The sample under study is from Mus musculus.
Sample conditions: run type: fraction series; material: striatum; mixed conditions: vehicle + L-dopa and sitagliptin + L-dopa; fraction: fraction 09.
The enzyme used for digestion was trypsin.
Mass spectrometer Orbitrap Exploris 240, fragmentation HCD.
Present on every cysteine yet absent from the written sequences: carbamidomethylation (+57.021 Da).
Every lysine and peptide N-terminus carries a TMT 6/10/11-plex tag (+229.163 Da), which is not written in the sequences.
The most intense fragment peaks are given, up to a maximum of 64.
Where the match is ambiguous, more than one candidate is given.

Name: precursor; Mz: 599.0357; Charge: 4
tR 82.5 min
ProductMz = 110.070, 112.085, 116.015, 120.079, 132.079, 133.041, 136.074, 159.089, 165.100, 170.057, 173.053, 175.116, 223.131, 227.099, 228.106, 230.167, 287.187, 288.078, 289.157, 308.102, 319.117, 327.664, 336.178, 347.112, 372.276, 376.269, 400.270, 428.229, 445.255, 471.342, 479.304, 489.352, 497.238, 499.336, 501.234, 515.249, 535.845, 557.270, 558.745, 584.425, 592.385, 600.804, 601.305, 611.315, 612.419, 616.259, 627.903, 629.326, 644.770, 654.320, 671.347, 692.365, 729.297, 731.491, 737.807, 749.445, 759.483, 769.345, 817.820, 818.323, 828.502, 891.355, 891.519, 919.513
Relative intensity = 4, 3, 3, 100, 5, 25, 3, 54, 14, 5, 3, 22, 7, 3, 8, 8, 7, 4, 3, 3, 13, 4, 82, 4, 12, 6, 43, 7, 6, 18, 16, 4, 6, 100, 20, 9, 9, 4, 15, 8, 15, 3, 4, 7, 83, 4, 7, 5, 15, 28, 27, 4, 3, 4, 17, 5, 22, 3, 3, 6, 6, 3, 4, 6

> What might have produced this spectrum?
GLVIFCWGDDTNDPENRR [99%]

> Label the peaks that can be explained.
imm(R-NH3) (112.085), imm(F) (120.079), imm(C(cam)) (133.041), imm(W) (159.089), internal GD (173.053), y1 (175.116), y3^2 (223.131), internal PE (227.099), intact tag (230.167), b1 (287.187), internal GDD (288.078), internal FC (308.102), internal CW-CO (319.117), y5-NH3^2 (327.664), y5^2 (336.178), internal CW (347.112), a2 (372.276), b2 (400.270), y3-NH3 (428.229), y3 (445.255), a3 (471.342), internal PENR (497.238), b3 (499.336), y8^2 (501.234), y4-NH3 (557.270), y9^2 (558.745), a4 (584.425), b4 (612.419), y10^2 (616.259), y11^2 (644.770), y5-NH3 (654.320), y5 (671.347), y12-NH3^2 (729.297), a5 (731.491), y12^2 (737.807), b5 (759.483), y6-NH3 (769.345), y13^2 (817.820), y13^2 13C (818.323), y14^2 (891.355), a6 (891.519), b6 (919.513)

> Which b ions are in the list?
b1, b2, b3, b4, b5 and b6.

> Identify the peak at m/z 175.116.
The ion at m/z 175.116 is y1, corresponding to the last residue (R), charge 1+.

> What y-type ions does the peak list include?
y1, y3, y5, y8, y9, y10, y11, y12, y13 and y14.

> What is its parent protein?
Glycerophosphocholine phosphodiesterase GPCPD1 (Gpcpd1, Q8C0L9), residues 582 to 599.